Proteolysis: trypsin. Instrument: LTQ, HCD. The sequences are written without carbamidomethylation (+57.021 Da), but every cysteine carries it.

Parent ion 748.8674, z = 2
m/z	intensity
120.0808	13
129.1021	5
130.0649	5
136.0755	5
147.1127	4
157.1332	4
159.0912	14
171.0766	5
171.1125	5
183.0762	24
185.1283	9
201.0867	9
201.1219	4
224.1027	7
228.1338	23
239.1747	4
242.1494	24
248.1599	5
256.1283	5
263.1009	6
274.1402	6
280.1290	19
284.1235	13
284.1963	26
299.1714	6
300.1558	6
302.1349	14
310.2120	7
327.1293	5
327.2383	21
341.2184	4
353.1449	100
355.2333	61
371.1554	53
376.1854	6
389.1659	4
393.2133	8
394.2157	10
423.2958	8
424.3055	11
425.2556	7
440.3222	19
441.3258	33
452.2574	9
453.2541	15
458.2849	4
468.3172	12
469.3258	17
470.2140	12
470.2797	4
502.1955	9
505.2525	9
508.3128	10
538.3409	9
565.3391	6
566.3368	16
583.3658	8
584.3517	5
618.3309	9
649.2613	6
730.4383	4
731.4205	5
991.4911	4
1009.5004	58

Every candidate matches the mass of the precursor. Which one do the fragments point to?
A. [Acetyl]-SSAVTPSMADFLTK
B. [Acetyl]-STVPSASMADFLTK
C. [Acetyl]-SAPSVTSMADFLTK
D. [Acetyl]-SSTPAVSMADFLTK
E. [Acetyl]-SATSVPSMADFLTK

Answer: E

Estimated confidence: confident
Annotated peaks:
| m/z | ion |
|---|---|
| 147.1127 | y1 |
| 248.1599 | y2 |
| 508.3128 | y4 |
| 1009.5004 | y9 |
| 505.2525 | y9++ |
| 201.0867 | b2 |
| 302.1349 | b3 |
| 389.1659 | b4 |
| 129.1021 | y1-H2O |
| 991.4911 | y9-H2O |
| 183.0762 | b2-H2O |
| 284.1235 | b3-H2O |
| 371.1554 | b4-H2O |
| 274.1402 | a3 |
| 376.1854 | internal DFL |
| 502.1955 | internal PSMAD |
| 649.2613 | internal PSMADF |
| 120.0808 | imm F |